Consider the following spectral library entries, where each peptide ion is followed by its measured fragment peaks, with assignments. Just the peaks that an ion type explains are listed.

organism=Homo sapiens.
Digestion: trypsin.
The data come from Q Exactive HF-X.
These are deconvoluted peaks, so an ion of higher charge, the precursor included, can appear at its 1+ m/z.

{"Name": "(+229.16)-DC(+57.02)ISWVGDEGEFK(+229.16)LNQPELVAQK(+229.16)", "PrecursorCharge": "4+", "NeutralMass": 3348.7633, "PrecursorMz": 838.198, "mz": [101.071, 102.055, 120.081, 159.092, 173.056, 187.072, 199.108, 227.103, 230.171, 340.188, 345.198, 376.277, 487.309, 504.336, 505.229, 575.373, 590.318, 618.314, 674.442, 687.336, 705.346, 787.527, 863.432, 873.415, 891.426, 990.496, 1013.623, 1162.542, 1953.987, 1981.981, 2095.056, 2209.110, 2309.171, 2337.165], "intensity": [9, 10, 30, 51, 7, 6, 15, 42, 100, 24, 11, 74, 13, 60, 19, 93, 15, 28, 33, 25, 52, 15, 13, 19, 37, 14, 28, 12, 8, 32, 9, 20, 7, 22], "label": ["immonium Q", "immonium E", "immonium F", "immonium W", "int GD", "int EG", "int PE-CO", "int PE", "cleaved tag", "int PEL", "b1", "y1", "y2-NH3", "y2", "b2", "y3", "a3", "b3", "y4", "b4-H2O", "b4", "y5", "a5", "b5-H2O", "b5", "b6", "y7", "b8", "a13", "b13", "b14", "b15", "a16", "b16"]}
Chance of being right: 99%

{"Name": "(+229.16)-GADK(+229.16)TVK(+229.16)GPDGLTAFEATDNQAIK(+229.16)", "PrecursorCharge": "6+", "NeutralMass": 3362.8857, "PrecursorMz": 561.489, "mz": [101.071, 102.055, 120.081, 145.098, 155.082, 173.093, 191.118, 217.082, 219.113, 230.078, 230.171, 249.124, 270.109, 277.119, 331.125, 348.156, 376.277, 473.257, 489.361, 671.429, 830.516, 913.551, 931.563, 1030.629, 1359.897, 1387.891, 1444.913, 1656.993, 1714.014, 1799.104, 1827.099, 1900.152, 1910.137, 1928.148, 1971.190, 1981.173, 1999.184, 2118.255, 2128.244, 2146.253, 2257.288, 2275.296], "intensity": [7, 7, 59, 5, 6, 7, 6, 4, 4, 5, 38, 5, 6, 11, 4, 5, 96, 11, 68, 4, 5, 5, 8, 5, 4, 26, 15, 100, 87, 50, 47, 14, 68, 53, 12, 19, 55, 5, 5, 16, 4, 16], "label": ["immonium Q", "immonium E", "immonium F", "int TA-CO", "int GP", "int TA", "int AF-CO", "int TD", "int AF", "int DN", "cleaved tag", "int FE-CO", "int GPD", "int FE", "int TDN", "int AFE", "y1", "b3", "y2", "y4-NH3", "b4", "b5-H2O", "b5", "b6", "a7", "b7", "b8", "b10", "b11", "a12", "b12", "a13", "b13-H2O", "b13", "a14", "b14-H2O", "b14", "a15", "b15-H2O", "b15", "b16-H2O", "b16"]}
Chance of being right: 99%

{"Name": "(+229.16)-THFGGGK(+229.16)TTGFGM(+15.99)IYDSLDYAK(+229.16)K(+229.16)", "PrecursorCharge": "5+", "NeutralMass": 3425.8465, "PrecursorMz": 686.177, "mz": [110.071, 120.081, 136.076, 205.065, 230.171, 234.643, 251.103, 279.098, 331.219, 376.277, 440.283, 468.280, 587.352, 615.347, 672.368, 729.390, 733.535, 804.572, 967.637, 1082.664, 1115.677, 1143.671, 1195.749, 1216.723, 1244.719, 1282.781, 1317.773, 1327.755, 1345.767, 1379.797, 1384.777, 1397.808, 1402.789, 1521.862, 1542.858, 1549.859, 1560.872, 1578.883, 1588.868, 1606.879, 1673.957, 1689.916, 1753.914], "intensity": [3, 14, 20, 4, 32, 3, 2, 4, 6, 10, 3, 18, 4, 6, 6, 3, 6, 11, 47, 32, 3, 13, 13, 5, 10, 41, 5, 8, 9, 4, 16, 49, 12, 32, 3, 23, 39, 8, 10, 100, 9, 26, 34], "label": ["immonium H", "immonium F", "immonium Y", "int GM(+15.99)", "cleaved tag", "b2(2+)", "int YD-CO", "int YD", "b1", "y1", "a2", "b2", "a3", "b3", "b4", "b5", "y2", "y3", "y4", "y5", "a7", "b7", "y6", "a8", "b8", "y7", "a9", "b9-H2O", "b9", "y8-H2O", "b10-H2O", "y8", "b10", "a11", "y9-H2O", "b11", "y9", "a12", "b12-H2O", "b12", "y10", "b13-CH4SO", "b13"]}
Chance of being right: 99%

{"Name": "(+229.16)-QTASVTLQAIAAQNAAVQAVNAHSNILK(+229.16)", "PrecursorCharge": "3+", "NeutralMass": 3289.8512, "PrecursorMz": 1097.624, "mz": [101.071, 110.071, 185.129, 186.088, 200.103, 215.140, 225.099, 228.135, 230.171, 242.150, 243.109, 256.166, 257.125, 271.141, 299.172, 313.188, 314.147, 330.235, 343.198, 356.192, 358.230, 370.209, 376.277, 385.184, 459.278, 489.361, 599.335, 602.446, 617.347, 688.421, 698.405, 716.417, 716.489, 799.453, 803.521, 817.464, 912.538, 922.568, 930.548, 940.580, 1011.618, 1058.610, 1112.622, 1125.661, 1129.645, 1224.728, 1242.729, 1295.765, 1313.766, 1384.805, 1406.803, 1423.824, 1522.895, 1593.933, 1626.905, 1697.943], "intensity": [8, 9, 4, 4, 10, 3, 3, 3, 24, 9, 5, 3, 6, 3, 6, 6, 9, 4, 6, 4, 11, 3, 27, 9, 7, 22, 4, 8, 16, 4, 8, 27, 13, 31, 29, 50, 45, 5, 36, 26, 12, 50, 5, 20, 100, 12, 34, 15, 23, 8, 11, 10, 8, 6, 4, 18], "label": ["immonium Q", "immonium H", "int AI", "int NA", "int QA", "int TL", "int HS", "int VQ", "cleaved tag", "int LQ", "int QN", "int AIA", "int NAA", "int AAQ", "int AVQ", "int LQA", "int AQN", "a1", "int TLQ", "int NAAV", "b1", "int AAVQ", "y1", "int AAQN", "b2", "y2", "b4-H2O", "y3", "b4", "a5", "b5-H2O", "b5", "y4", "b6-H2O", "y5", "b6", "b7-H2O", "y6-H2O", "b7", "y6", "y7", "b8", "b9-NH3", "y8", "b9", "y9", "b10", "y10", "b11", "b12", "y11-NH3", "y11", "y12", "y13", "b14", "b15"]}
Chance of being right: 99%